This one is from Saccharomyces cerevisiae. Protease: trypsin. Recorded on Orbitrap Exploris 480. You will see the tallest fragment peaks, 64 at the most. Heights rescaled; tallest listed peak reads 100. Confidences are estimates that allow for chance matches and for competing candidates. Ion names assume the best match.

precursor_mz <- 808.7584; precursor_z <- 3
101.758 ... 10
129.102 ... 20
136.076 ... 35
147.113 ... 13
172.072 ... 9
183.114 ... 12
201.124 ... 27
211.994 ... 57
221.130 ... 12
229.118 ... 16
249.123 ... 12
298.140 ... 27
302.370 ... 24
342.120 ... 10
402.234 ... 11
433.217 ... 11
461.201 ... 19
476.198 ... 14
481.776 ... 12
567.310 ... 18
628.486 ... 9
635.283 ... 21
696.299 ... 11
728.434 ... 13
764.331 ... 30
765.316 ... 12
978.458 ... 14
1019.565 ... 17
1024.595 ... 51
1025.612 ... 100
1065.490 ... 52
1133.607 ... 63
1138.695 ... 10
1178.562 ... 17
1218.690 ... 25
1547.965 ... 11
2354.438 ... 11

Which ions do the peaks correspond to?
| m/z | ion |
|---|---|
| 129.102 | y1-H2O |
| 136.076 | immonium Y |
| 147.113 | y1 |
| 221.130 | a2 |
| 249.123 | b2 |
| 481.776 | b8 2+ |
| 567.310 | b10 2+ |
| 635.283 | y5 |
| 728.434 | b6 |
| 764.331 | y6 |
| 978.458 | y8 |
| 1019.565 | b9 |
| 1065.490 | y9 |
| 1133.607 | b10 |
| 1178.562 | y10 |

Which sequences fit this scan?
TFIRPIYAGNIISTIEC[+57.0215]QAEK (99%)

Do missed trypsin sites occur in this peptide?
It has none.

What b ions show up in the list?
b2, b6, b8, b9 and b10.

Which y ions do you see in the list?
y1, y5, y6, y8, y9 and y10.